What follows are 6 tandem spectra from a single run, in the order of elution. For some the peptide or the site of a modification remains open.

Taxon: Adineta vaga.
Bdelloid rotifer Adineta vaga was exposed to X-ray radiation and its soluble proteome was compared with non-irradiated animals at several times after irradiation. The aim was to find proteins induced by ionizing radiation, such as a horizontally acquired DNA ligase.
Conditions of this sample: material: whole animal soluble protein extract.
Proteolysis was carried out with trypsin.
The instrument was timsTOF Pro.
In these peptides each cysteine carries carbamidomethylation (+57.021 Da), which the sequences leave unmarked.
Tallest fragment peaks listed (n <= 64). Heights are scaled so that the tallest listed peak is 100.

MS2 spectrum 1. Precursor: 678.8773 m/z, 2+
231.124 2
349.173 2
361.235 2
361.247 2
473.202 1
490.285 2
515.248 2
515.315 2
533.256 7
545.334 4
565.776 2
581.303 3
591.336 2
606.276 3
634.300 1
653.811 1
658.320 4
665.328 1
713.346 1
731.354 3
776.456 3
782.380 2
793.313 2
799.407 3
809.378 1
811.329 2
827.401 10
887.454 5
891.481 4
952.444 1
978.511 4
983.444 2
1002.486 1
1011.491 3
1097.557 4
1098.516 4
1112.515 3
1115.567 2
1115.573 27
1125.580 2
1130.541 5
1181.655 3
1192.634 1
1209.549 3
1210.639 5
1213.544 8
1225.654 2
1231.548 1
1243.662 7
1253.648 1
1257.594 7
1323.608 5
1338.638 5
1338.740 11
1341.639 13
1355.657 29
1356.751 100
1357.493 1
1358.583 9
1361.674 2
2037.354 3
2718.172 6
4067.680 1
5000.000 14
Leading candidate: IKHSDGKTETIK
Assignment confidence: 0.90
Protein match: Aconitate hydratase, mitochondrial (EDS130_LOCUS7616, A0A815U1Z0)
Peak labels:
361.235: b(3)-H2O
361.247: y(3)
490.285: y(4)
581.303: b(5)
591.336: y(5)
776.456: y(7)
891.481: y(8)
978.511: y(9)
1097.557: b(10)
1115.567: y(10)
1192.634: b(11)-H2O
1210.639: b(11)
1225.654: y(11)-H2O
1243.662: y(11)
1356.751: precursor

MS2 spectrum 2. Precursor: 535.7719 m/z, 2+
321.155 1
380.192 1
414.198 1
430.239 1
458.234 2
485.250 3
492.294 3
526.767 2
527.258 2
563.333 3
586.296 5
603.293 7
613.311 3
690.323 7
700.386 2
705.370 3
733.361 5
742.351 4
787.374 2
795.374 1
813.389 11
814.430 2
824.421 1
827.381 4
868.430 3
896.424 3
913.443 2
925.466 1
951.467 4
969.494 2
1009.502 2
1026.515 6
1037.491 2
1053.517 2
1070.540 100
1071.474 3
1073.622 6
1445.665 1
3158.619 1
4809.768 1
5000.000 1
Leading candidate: TRAEQFYR
Assignment confidence: 0.99
Peak labels:
321.155: y(2)-NH3
430.239: a(4)
458.234: b(4)
485.250: y(3)
526.767: precursor-H2O^2
527.258: precursor-NH3^2
586.296: b(5)
613.311: y(4)
705.370: a(6)
733.361: b(6)
742.351: y(5)
795.374: y(6)-H2O
813.389: y(6)
868.430: a(7)
896.424: b(7)
951.467: y(7)-H2O
969.494: y(7)
1070.540: precursor

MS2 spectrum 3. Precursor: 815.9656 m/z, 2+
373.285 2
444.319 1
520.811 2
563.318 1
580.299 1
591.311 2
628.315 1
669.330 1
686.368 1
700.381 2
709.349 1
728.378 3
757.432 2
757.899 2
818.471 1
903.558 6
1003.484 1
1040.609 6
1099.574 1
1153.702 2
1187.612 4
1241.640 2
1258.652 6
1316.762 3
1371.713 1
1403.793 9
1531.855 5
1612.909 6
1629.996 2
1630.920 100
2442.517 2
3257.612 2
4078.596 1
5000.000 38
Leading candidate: VQSYLHSSTLAALIK
Assignment confidence: 0.99
Peak labels:
373.285: y(3)
444.319: y(4)
520.811: y(10)^2
563.318: a(5)
591.311: b(5)
686.368: b(13)^2
700.381: a(6)
728.378: b(6)
757.432: y(14)-H2O^2
903.558: y(9)
1003.484: b(9)
1040.609: y(10)
1153.702: y(11)
1187.612: b(11)
1241.640: b(12)-NH3
1258.652: b(12)
1316.762: y(12)
1371.713: b(13)
1403.793: y(13)
1531.855: y(14)
1630.920: precursor

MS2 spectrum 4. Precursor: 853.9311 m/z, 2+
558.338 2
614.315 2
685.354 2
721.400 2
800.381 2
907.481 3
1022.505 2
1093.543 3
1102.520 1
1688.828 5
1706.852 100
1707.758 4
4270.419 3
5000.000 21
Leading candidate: KEENLADWYGQVVR
Assignment confidence: 0.90
Peak labels:
558.338: y(5)
614.315: b(5)
685.354: b(6)
721.400: y(6)
800.381: b(7)
907.481: y(7)
1022.505: y(8)
1093.543: y(9)
1706.852: precursor

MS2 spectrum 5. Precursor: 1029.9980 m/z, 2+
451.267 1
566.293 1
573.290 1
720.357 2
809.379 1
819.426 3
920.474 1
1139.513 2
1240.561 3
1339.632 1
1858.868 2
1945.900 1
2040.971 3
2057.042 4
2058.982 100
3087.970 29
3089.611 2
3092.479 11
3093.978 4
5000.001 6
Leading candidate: LSKDEFVTGCLQDDYLR
Assignment confidence: 0.90
Peak labels:
451.267: y(3)
566.293: y(4)
573.290: b(5)
720.357: b(6)
809.379: y(6)
819.426: b(7)
920.474: b(8)
1139.513: y(9)
1240.561: y(10)
1339.632: y(11)
1858.868: y(15)
1945.900: y(16)
2058.982: precursor

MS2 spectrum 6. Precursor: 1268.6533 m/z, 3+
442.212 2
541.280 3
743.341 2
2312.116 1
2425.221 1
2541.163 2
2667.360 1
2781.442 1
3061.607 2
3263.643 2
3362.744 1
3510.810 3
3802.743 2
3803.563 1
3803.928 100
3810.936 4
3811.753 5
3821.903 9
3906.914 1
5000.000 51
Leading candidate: FFFVSDPALLEILGQASDSHTIQNHLLSVFDNTK
Assignment confidence: 0.60
Peak labels:
442.212: b(3)
541.280: b(4)
743.341: b(6)
2312.116: y(21)
2425.221: y(22)
2667.360: y(24)
3061.607: y(28)
3263.643: y(30)
3362.744: y(31)
3803.928: precursor